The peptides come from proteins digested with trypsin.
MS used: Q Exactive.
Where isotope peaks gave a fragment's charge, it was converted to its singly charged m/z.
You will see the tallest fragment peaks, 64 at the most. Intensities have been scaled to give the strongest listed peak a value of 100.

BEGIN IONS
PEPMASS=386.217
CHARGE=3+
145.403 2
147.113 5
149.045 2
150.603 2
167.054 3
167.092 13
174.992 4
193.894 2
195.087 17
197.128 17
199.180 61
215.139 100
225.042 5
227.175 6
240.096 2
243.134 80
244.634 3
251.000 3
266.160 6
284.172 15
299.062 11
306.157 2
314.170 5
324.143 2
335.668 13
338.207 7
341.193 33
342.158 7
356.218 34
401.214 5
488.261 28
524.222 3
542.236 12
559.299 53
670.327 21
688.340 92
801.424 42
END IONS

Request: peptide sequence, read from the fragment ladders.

Precursor: m/z 386.217; charge: 3+; neutral mass: 1155.629 Da.

The y ladder begins at 19.018 (water plus a proton) and is read from the C-terminus:
y1 147.113: +128.095 = K
y2 284.172: +137.059 = H
y3 341.193: +57.021 = G
y4 488.261: +147.068 = F
y5 559.299: +71.038 = A
y6 688.340: +129.041 = E
y7 801.424: +113.084 = L/I
Subtract the last y ion from the whole peptide (MH+): 355.21 = an unresolved gap

b ladder, read from the N-terminal end, beginning with a proton (1.007):
b2 243.134: +242.127 = possibly E + L/I, or K + N
b3 356.218: +113.084 = L/I

So far the sequence reads [gap 242.127]LLEAFGHK, with masses in place of the unread parts. Any L could be I.

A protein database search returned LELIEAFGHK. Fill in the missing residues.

LE accounts for the 242.127 gap (calc. 242.127).
Its calculated mass is 1155.629 Da, and the precursor gives 1155.629.

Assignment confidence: 99%
Matched peaks: 147.113 (y1+); 284.172 (y2+); 341.193 (y3+); 488.261 (y4+); 244.634 (y4++); 559.299 (y5+); 688.340 (y6+); 801.424 (y7+); 401.214 (y7++); 243.134 (b2+); 356.218 (b3+); 266.160 (y2-H2O+); 670.327 (y6-H2O+); 335.668 (y6-H2O++); 338.207 (b3-H2O+); 215.139 (a2+); 167.092 (GH-CO internal); 195.087 (GH internal); 199.180 (LI-CO internal); 227.175 (LI internal); 314.170 (IEA internal); 342.158 (FGH internal)